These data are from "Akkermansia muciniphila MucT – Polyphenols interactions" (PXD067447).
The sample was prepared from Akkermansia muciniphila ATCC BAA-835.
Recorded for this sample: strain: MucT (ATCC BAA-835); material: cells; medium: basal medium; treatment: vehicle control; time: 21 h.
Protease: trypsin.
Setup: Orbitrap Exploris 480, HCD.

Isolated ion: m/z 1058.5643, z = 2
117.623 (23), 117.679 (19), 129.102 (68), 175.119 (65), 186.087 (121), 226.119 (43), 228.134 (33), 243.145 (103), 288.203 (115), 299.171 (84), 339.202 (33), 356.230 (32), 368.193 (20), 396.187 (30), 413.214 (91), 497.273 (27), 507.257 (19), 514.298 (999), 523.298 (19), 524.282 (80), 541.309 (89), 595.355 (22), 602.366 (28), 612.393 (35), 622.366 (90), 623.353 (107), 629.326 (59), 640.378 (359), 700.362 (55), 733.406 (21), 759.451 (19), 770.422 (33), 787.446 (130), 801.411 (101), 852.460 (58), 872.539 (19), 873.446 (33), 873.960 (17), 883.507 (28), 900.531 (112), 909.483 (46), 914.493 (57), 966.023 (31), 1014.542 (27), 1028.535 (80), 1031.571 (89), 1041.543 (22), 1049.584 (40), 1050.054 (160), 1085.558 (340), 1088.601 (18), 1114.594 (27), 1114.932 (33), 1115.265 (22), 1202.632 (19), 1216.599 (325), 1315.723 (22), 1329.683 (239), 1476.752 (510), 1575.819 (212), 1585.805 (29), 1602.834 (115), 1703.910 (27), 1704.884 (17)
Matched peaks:
- 175.119: y(1)
- 288.203: y(2)
- 514.298: y(4)
- 629.326: y(5)
- 700.362: y(6)
- 801.411: y(7)
- 914.493: y(8)
- 1028.535: y(9)
- 1085.558: y(10)
- 1216.599: y(11)
- 1329.683: y(12)
- 1476.752: y(13)
- 1575.819: y(14)
- 1703.910: y(15)
- 852.460: y(15)(2+)
- 909.483: y(16)(2+)
- 966.023: y(17)(2+)
- 186.087: b(2)
- 299.171: b(3)
- 413.214: b(4)
- 541.309: b(5)
- 640.378: b(6)
- 787.446: b(7)
- 900.531: b(8)
- 1031.571: b(9)
- 1088.601: b(10)
- 1202.632: b(11)
- 1315.723: b(12)
- 1602.834: b(15)
- 497.273: y(4)-NH3
- 396.187: b(4)-NH3
- 523.298: b(5)-H2O
- 524.282: b(5)-NH3
- 622.366: b(6)-H2O
- 623.353: b(6)-NH3
- 770.422: b(7)-NH3
- 883.507: b(8)-NH3
- 1014.542: b(9)-NH3
- 1585.805: b(15)-NH3
- 759.451: a(7)
- 872.539: a(8)
- 1050.054: precursor-NH3(2+)
- 228.134: internal NL
- 243.145: internal NK
- 356.230: internal LNK
Candidates: {"ANLNKVFLMGNLTADPELR": "almost certain"}
Calculated mass: 2115.1147 Da
Matched intensity: 91%
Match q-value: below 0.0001
Protein: Single-stranded DNA-binding protein (Amuc_1863, B2UN66)
Species: Akkermansia muciniphila
Observed mass: 2115.114 Da